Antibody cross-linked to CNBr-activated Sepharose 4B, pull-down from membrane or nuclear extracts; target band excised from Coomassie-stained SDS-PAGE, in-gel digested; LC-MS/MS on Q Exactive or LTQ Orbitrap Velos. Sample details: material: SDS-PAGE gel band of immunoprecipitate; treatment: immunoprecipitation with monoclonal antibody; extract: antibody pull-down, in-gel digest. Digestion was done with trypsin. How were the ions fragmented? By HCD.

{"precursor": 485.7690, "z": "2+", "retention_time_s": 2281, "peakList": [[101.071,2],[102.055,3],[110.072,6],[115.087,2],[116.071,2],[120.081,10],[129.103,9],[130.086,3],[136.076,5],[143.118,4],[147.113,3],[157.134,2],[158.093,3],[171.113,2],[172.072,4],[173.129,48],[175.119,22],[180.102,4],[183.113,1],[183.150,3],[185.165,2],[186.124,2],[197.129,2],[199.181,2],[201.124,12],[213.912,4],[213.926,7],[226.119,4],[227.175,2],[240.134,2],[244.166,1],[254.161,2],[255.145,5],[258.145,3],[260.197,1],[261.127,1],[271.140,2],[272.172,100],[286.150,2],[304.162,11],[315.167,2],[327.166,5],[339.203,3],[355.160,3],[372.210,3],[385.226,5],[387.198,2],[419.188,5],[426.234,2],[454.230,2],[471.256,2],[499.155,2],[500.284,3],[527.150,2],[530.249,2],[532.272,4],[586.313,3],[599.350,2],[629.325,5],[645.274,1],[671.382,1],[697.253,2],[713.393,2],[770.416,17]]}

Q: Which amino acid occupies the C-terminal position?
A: R, arginine.

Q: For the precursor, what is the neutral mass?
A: Neutral mass: 969.523 Da; formula: (m/z − 1.00728) × 2.

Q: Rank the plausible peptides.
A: SLGNVLDPR
Assignment confidence: very high

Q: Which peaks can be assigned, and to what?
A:
143.12,int. LG-CO
158.09,y1-NH3
171.11,int. LG
172.07,int. GN
173.13,a2
175.12,y1
183.11,b2-H2O
201.12,b2
240.13,b3-H2O
254.16,y2-H2O
255.15,y2-NH3
258.15,b3
271.14,int. GNV
272.17,y2
355.16,b4-NH3
387.20,y3
454.23,b5-NH3
471.26,b5
500.28,y4
599.35,y5
713.39,y6
770.42,y7

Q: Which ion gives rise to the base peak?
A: Assignment for m/z 272.172: y2, i.e. the last 2 residues (PR), charge 1+.

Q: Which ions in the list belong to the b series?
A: b2, b3 and b5.